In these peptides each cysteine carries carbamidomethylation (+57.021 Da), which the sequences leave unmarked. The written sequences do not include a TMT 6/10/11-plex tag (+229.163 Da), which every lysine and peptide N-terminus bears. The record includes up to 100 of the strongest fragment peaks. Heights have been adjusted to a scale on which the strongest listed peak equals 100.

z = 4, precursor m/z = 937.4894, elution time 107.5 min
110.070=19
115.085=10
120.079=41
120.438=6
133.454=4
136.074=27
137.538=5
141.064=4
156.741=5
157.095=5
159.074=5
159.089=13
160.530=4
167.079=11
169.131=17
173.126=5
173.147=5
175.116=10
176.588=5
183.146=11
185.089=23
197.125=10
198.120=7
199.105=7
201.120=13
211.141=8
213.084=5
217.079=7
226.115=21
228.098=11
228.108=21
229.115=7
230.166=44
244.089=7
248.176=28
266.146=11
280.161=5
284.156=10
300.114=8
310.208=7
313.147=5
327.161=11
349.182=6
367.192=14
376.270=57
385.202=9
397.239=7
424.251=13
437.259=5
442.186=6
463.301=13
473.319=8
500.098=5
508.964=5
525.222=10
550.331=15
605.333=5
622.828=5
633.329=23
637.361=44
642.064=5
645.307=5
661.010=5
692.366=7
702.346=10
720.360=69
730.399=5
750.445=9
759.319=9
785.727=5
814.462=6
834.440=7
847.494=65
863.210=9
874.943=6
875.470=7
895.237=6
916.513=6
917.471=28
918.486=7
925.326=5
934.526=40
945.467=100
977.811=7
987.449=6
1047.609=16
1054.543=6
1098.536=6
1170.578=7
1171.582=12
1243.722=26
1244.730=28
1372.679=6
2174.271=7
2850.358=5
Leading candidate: SNTTSPQPQTDTFSLADVPSVTPVLSPLSSSK
Conf.: 90%
PTMs: only the fixed ones
Theoretical neutral mass: 3745.9668 Da
Precursor error: -10.2 ppm
Intensity explained: 68%
Bonds covered: 14 of 31
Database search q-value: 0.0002
Protein: Muscular LMNA-interacting protein (Mlip, Q5FW52)
Taxon: Mus musculus
Measured neutral mass: 3745.928 Da
What each peak is:
mz,ion
120.079,imm. F
157.095,int SP-CO
167.079,int SP-H2O
169.131,int VP-CO
173.126,int SL-CO
183.146,int PL-CO
185.089,int SP
197.125,int VP
198.120,int PQ-CO
199.105,int TP
201.120,int SL
211.141,int PL
217.079,int TD
226.115,int PQ
230.166,intact tag
266.146,int VPS-H2O
284.156,int VPS
310.208,int PVL
313.147,int SPQ
327.161,int PQT
376.270,y1
385.202,int PSVT
397.239,int VTPV
424.251,y6++
442.186,int PQTD
463.301,y2
550.331,y3
605.333,a4
633.329,b4
637.361,y4
692.366,a5
702.346,b5-H2O
720.360,b5
750.445,y5
814.462,y14++
847.494,y6
916.513,y7-H2O
917.471,a7
934.526,y7
945.467,b7
1047.609,y8
1170.578,b9
1243.722,y10
1244.730,y10 iso1

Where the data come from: Taxon: Mus musculus. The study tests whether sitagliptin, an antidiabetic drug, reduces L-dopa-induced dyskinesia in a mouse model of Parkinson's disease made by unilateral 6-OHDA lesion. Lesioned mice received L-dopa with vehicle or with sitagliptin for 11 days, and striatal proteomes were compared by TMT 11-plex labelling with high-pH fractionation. Recorded for this sample: run type: fraction series; material: striatum; mixed conditions: vehicle + L-dopa and sitagliptin + L-dopa; fraction: fraction 09. Proteins were digested with trypsin. The fragmentation method was HCD, and the measurements were made on Orbitrap Exploris 240.